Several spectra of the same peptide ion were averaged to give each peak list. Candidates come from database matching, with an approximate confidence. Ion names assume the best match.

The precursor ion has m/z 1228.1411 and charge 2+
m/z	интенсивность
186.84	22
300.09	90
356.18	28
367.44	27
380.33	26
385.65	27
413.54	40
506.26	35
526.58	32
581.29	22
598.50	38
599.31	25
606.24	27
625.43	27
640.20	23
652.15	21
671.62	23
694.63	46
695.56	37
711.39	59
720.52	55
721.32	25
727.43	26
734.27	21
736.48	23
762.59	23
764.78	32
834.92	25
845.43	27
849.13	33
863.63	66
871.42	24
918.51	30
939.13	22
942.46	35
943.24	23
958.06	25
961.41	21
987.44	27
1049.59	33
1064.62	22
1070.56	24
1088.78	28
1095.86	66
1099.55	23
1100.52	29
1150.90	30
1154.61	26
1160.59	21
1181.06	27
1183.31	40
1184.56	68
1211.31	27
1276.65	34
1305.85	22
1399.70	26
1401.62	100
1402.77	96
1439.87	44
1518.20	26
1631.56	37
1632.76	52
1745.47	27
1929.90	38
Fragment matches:
y4: 506.26
y6 +LT: 720.52
y8 +LQ: 961.41
y12: 1401.62
y14 +DD: 1631.56
y17 +NAI: 1929.90
b3 +AEV: 300.09
b5 +LI: 526.58
b6 +N: 640.20
b7 +A: 711.39
y12 isotope: 1402.77
Call: AEVLINAIDDPQTNLQLTEMVK
P(correct): 99%
Competing matches: none
Mods: none | Formula: C106H179N27O37S | Calculated monoisotopic mass: 2454.2676 Da | Matched intensity: 27% | Cleavages seen: 9 of 21 | Stretches of unproven order: A1-V3, P11-N14, L15-Q16, L17-T18, E19-K22

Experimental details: Species: Escherichia coli. For these spectra the fragmentation method was HCD. Fragments were measured at unit resolution, so match them within 0.5 m/z.